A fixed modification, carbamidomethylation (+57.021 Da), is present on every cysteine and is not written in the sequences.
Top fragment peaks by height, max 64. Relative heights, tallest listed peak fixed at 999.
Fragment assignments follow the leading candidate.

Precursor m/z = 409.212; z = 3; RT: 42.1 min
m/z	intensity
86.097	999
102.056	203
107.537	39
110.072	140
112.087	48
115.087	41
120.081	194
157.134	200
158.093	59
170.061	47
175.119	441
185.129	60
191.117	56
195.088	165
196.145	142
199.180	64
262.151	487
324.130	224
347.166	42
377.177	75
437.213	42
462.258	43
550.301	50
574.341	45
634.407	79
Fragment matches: 86.097 is imm(L/I), 102.056 is imm(E), 110.072 is imm(H), 112.087 is imm(R-NH3), 157.134 is internal LA-CO, 158.093 is y1-NH3, 175.119 is y1, 185.129 is internal LA, 195.088 is b2, 262.151 is y2, 324.130 is b3, 377.177 is y3, 437.213 is b4, 550.301 is b5
Suggested sequence: GHELLAEVDSR 0.99
Mods: none; Monoisotopic mass: 1224.6099 Da; Cleavages seen: 7 of 10; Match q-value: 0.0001; Measured neutral mass: 1224.614 Da

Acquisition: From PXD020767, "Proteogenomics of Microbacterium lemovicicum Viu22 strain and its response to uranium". The sample was obtained from Microbacterium sp. LEw-1055. Recorded for this sample: strain: Viu22. Cleavage enzyme: trypsin. Instrument of acquisition: Q Exactive HF.